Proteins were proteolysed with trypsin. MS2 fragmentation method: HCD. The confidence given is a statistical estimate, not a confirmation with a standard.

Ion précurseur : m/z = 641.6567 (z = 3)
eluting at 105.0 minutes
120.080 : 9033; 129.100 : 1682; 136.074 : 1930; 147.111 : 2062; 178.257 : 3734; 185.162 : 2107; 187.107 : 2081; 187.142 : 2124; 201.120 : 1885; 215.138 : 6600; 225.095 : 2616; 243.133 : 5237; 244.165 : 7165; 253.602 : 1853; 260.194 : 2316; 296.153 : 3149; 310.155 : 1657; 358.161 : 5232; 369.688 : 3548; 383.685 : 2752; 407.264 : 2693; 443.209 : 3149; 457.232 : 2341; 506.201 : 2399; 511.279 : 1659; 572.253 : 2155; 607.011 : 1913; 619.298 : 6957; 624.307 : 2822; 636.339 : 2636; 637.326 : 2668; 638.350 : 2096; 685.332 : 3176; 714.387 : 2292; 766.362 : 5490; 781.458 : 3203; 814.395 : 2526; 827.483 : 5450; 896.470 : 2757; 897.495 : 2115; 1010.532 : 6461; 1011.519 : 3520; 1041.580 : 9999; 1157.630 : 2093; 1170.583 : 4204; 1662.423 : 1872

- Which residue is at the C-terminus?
  That is lysine (K).

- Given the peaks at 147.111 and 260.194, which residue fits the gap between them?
  The separation is 113.083, consistent with leucine or isoleucine (L/I) at residue mass 113.084.

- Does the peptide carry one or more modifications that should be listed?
  No modification to report.

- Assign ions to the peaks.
  m/z 120.080: immonium F
m/z 129.100: y1-18
m/z 147.111: y1
m/z 225.095: b2
m/z 260.194: y2
m/z 310.155: b6^2
m/z 383.685: b7^2
m/z 407.264: y3
m/z 506.201: b5
m/z 619.298: b6
m/z 766.362: b7
m/z 781.458: y6
m/z 896.470: y7
m/z 1010.532: y8

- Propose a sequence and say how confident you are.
  SHSHGLFFNDFNLFLK, probability 0.99